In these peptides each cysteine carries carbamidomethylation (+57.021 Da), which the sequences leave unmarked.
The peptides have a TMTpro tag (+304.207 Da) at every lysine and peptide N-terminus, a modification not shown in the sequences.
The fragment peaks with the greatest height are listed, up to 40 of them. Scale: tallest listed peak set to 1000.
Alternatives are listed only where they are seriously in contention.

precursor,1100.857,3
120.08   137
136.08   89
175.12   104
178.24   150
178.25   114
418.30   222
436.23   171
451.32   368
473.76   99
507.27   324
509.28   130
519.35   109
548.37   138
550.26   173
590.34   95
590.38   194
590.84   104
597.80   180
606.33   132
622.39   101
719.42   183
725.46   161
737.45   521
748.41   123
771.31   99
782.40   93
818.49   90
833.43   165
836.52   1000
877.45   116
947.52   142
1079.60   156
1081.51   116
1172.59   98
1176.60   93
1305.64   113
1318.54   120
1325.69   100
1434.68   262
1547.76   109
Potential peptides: {"YDQATDTILTVTENIFSSM[+15.9949]GDAGEM[+15.9949]VR": 0.60}
Annotated peaks: 120.08: imm(F), 136.08: imm(Y), 175.12: y1, 550.26: y4, 782.40: b4, 1081.51: b7-H2O, 1318.54: y12, 1325.69: b9

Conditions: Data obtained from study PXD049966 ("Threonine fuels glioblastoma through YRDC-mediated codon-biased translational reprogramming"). The origin of the sample is Homo sapiens. Sample details: strain: GSC456; material: glioblastoma stem cells; health: glioblastoma; fraction: 04. The protease here was trypsin. The instrument was Orbitrap Fusion Lumos, and the fragmentation method was HCD.